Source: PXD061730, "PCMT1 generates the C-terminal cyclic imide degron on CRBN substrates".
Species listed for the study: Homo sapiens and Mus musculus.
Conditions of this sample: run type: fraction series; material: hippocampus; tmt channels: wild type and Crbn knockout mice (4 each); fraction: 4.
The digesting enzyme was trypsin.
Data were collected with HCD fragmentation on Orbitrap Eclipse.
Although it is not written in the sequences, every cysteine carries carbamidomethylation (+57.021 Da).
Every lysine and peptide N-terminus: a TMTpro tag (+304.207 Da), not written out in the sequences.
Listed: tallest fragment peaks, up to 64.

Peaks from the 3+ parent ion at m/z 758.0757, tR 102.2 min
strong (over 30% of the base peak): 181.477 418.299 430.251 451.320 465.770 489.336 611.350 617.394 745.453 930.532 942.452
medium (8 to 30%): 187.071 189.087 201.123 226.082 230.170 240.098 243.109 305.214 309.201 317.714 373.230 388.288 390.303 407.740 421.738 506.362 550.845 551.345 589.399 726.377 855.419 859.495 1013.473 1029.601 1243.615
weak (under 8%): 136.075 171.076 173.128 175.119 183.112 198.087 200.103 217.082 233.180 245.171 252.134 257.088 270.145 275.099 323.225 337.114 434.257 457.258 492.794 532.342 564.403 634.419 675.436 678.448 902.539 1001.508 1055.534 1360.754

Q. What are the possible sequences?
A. LAQQNAVTSLSEDCK (confidence 0.99)

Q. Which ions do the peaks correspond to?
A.
mz,ion
171.076,int(TS-18)
173.128,int(VT-28)
183.112,int(VT-18)
189.087,int(TS)
200.103,int(AQ)
201.123,int(VT)
217.082,int(SE)
243.109,int(QN)
305.214,tag ion
390.303,a1
418.299,b1
451.320,y1
489.336,b2
589.399,a3
611.350,y2
617.394,b3
726.377,y3
745.453,b4
855.419,y4
859.495,b5
902.539,a6
930.532,b6
942.452,y5
1029.601,b7
1055.534,y6
1243.615,y8